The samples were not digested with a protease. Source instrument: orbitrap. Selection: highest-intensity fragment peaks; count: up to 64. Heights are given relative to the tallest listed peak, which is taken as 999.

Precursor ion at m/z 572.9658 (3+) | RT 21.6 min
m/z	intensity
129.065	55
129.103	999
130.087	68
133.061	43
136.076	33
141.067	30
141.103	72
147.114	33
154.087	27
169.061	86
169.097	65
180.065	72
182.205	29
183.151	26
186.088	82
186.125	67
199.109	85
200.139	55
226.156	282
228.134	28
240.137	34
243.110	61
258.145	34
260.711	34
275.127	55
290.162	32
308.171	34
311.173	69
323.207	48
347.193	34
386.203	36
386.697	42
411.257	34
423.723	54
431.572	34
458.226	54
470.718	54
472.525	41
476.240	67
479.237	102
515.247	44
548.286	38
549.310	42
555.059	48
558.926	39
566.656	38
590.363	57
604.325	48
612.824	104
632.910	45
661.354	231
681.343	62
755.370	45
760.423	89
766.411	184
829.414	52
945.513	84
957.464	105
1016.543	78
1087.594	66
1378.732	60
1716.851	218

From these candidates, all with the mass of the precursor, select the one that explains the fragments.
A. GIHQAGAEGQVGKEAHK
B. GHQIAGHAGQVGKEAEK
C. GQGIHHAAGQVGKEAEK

C
b and y ions that find a matching peak: 2 for A, 12 for B and 18 for C.

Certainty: secure
Fragment matches: y_1-H2O (129.103); y_1-NH3 (130.087); y_1 (147.114); b_2-NH3 (169.061); b_2 (186.088); b_3 (243.110); y_2-H2O (258.145); internal GIH (308.171); y_3 (347.193); internal GKEA (386.203); b_8++ (386.697); y_4-H2O (458.226); b_10-NH3++ (470.718); y_4 (476.240); b_10++ (479.237); b_12-H2O++ (548.286); y_5 (604.325); y_12++ (612.824); y_6 (661.354); y_13++ (681.343); b_8-NH3 (755.370); y_7 (760.423); y_15++ (766.411); b_9 (829.414); y_9 (945.513); b_10 (957.464); y_10 (1016.543); y_11 (1087.594)